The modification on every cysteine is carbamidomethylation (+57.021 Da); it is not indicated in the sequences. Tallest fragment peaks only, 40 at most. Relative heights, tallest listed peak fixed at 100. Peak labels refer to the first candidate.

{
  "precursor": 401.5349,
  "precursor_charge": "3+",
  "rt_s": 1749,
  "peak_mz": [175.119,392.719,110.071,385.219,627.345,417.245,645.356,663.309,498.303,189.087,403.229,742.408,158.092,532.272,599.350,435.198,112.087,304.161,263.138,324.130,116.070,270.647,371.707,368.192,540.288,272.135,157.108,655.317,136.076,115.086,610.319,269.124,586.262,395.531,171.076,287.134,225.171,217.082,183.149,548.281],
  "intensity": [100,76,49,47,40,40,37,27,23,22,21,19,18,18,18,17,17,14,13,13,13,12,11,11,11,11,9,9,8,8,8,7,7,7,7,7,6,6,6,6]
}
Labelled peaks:
H immonium 110.071
R-17 immonium 112.087
Y immonium 136.076
y1-18 157.108
y1-17 158.092
y1 175.119
y4^2 270.647
b2 272.135
y2-17 287.134
y2 304.161
y3-18 385.219
precursor-18^3 395.531
y3 403.229
b3 435.198
y4 540.288
b4 548.281
y5 655.317
b5 663.309
Candidates, best first: {"RDYIDHVER": 0.99}
Mods: none
Theoretical neutral mass: 1201.5840 Da
Precursor error: -0.9 ppm
Intensity explained: 49%
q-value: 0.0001
Observed mass: 1201.583 Da
Order not shown by the fragments: R1-D2

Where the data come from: The sample is from Bos taurus. The sample: material: rod outer segment membranes. Protein digestion was performed with trypsin. Spectra were acquired by HCD fragmentation; the instrument was Orbitrap Exploris 480.